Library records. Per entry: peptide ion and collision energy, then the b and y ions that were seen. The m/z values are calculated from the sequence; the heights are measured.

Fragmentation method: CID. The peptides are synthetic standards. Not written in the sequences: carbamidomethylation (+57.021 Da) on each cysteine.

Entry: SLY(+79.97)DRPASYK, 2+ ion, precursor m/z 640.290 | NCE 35
<pre>
201.123	160 = b2
310.176	210 = y2
358.144	30 = b5²⁺
361.203	70 = y6²⁺
397.208	260 = y3
406.671	20 = b6²⁺
418.717	30 = y7²⁺
442.189	20 = b7²⁺
444.153	190 = b3
468.245	50 = y4
485.705	60 = b8²⁺
540.232	899 = y8²⁺
559.180	999 = b4
565.298	659 = y5
567.237	140 = b9²⁺
596.774	270 = y9²⁺
715.281	539 = b5
721.399	869 = y6
812.334	30 = b6
836.426	300 = y7
883.371	380 = b7
970.403	110 = b8
1079.456	410 = y8
1133.466	180 = b9
</pre>

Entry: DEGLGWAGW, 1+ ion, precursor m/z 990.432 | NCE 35
<pre>
333.156	50 = y3
415.182	70 = b4
472.204	60 = b5
519.235	90 = y4
576.257	210 = y5
658.283	579 = b6
689.341	120 = y6
729.320	999 = b7
746.362	519 = y7
786.342	699 = b8
875.405	30 = y8
</pre>

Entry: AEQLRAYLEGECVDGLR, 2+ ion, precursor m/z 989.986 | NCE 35
<pre>
329.146	32 = b3
345.224	673 = y3
442.230	21 = b4
460.251	32 = y4
559.320	21 = y5
598.331	84 = b5
669.368	32 = b6
719.350	179 = y6
760.364	21 = b13²⁺
769.375	42 = y13²⁺
817.878	11 = b14²⁺
825.917	32 = y14²⁺
832.431	63 = b7
848.393	21 = y7
889.946	568 = y15²⁺
905.415	505 = y8
945.515	137 = b8
954.468	32 = y16²⁺
1034.457	105 = y9
1074.558	452 = b9
1131.579	42 = b10
1147.541	105 = y10
1260.622	200 = b11
1310.604	116 = y11
1381.642	168 = y12
1420.653	21 = b12
1519.721	32 = b13
1537.743	21 = y13
1634.748	999 = b14
1691.769	32 = b15
1778.885	11 = y15
1804.853	63 = b16
</pre>

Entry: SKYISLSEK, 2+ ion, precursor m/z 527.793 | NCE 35
<pre>
216.134	190 = b2
363.187	40 = y3
379.198	120 = b3
476.271	40 = y4
484.277	50 = y8²⁺
492.282	100 = b4
563.304	180 = y5
676.388	350 = y6
692.398	20 = b6
839.451	999 = y7
908.472	30 = b8
</pre>

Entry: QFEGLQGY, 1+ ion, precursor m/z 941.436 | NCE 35
<pre>
367.161	360 = y3
405.177	80 = b3
462.198	80 = b4
480.245	60 = y4
537.267	180 = y5
575.282	639 = b5
666.309	579 = y6
703.341	999 = b6
760.362	440 = b7
813.378	60 = y7
</pre>

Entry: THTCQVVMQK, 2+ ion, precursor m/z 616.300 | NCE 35
<pre>
239.114	390 = b2
275.171	50 = y2
340.162	70 = b3
406.212	230 = y3
413.697	30 = b7²⁺
479.218	20 = b8²⁺
497.246	20 = y8²⁺
500.192	40 = b4
505.280	140 = y4
543.247	20 = b9²⁺
565.776	250 = y9²⁺
604.349	80 = y5
628.251	30 = b5
727.319	130 = b6
732.407	50 = y6
826.388	310 = b7
892.438	260 = y7
957.428	160 = b8
993.486	999 = y8
1085.487	140 = b9
</pre>

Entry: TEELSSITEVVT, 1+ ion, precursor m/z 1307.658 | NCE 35
<pre>
473.224	12 = b4
560.256	24 = b5
748.409	12 = y7
760.372	83 = b7
835.441	24 = y8
861.420	59 = b8
948.525	12 = y9
990.463	166 = b9
1089.531	785 = b10
1188.599	999 = b11
</pre>

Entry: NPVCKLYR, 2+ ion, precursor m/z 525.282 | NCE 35
<pre>
175.119	40 = y1
212.103	60 = b2
311.171	120 = b3
338.182	160 = y2
370.200	50 = y5²⁺
419.734	300 = y6²⁺
451.266	160 = y3
468.260	999 = y7²⁺
471.202	60 = b4
579.361	140 = y4
599.297	30 = b5
712.381	50 = b6
739.392	589 = y5
838.460	150 = y6
875.444	50 = b7
935.513	20 = y7
</pre>